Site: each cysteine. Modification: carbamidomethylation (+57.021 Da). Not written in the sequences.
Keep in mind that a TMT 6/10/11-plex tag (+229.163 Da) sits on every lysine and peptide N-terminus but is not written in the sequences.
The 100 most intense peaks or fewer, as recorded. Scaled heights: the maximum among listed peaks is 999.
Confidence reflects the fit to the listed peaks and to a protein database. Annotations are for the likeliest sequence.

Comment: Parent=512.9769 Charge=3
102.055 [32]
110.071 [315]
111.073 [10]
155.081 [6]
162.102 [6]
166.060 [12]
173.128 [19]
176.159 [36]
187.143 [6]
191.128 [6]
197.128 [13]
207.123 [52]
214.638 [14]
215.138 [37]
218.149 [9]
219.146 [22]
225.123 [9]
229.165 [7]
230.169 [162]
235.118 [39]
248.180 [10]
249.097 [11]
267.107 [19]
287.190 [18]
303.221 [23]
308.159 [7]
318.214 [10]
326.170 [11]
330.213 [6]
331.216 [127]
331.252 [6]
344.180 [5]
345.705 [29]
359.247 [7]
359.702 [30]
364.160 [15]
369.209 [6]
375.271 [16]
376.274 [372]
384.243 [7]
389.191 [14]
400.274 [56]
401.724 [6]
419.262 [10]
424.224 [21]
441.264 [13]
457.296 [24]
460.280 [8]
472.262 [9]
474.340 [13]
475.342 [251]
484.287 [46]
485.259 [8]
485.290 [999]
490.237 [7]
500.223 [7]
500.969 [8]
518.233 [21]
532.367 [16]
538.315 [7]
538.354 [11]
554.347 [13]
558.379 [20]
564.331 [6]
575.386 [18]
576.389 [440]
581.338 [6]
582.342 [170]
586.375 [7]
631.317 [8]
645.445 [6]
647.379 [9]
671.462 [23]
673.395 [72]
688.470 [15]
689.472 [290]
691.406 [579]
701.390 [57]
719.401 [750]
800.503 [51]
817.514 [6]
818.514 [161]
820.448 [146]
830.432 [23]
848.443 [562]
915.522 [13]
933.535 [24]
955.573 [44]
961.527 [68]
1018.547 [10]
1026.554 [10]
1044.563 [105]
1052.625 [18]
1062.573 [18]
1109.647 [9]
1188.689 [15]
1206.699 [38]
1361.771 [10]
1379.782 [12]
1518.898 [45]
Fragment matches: 376.274 y1 | 475.342 y2 | 576.389 y3 | 689.472 y4 | 818.514 y5 | 955.573 y6 | 1052.625 y7 | 1109.647 y8 | 1206.699 y9 | 331.216 b1 | 485.290 b3 | 582.342 b4 | 719.401 b5 | 848.443 b6 | 961.527 b7 | 1062.573 b8 | 359.247 y1-NH3 | 558.379 y3-H2O | 671.462 y4-H2O | 800.503 y5-H2O | 1188.689 y9-H2O | 564.331 b4-H2O | 701.390 b5-H2O | 830.432 b6-H2O | 472.262 b7-H2O 2+ | 1044.563 b8-H2O | 303.221 a1 | 400.274 a2 | 457.296 a3 | 554.347 a4 | 691.406 a5 | 820.448 a6 | 933.535 a7 | 155.081 int PG | 187.143 int LT-CO | 197.128 int LT-H2O | 207.123 int PH-CO | 215.138 int LT | 235.118 int PH | 249.097 int HE-H2O | 267.107 int HE | 326.170 int ELT-H2O | 344.180 int ELT | 364.160 int PHE | 389.191 int PGPH | 518.233 int PGPHE | 631.317 int PGPHEL | 102.055 E immonium | 110.071 H immonium | 230.169 whole tag | 111.073 H immonium isotope
Ranking:
1) TPGPHELTVK, firm
Modifications: only the fixed ones
Formula: C64[13C]8H119N15[15N]2O19
Precursor mass error: +0.7 ppm
Share of listed intensity explained: 90%
Cleavages seen: 9 of 9
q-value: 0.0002
Observed mass: 1535.909 Da

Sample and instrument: The sample comes from Nematostella vectensis. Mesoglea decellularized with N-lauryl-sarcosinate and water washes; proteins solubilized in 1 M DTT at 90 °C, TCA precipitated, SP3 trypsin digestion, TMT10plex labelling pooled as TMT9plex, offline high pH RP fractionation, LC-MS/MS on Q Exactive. Sample details: material: decellularized mesoglea (extracellular matrix). Cleaved with trypsin. The mass spectrometer was Q Exactive.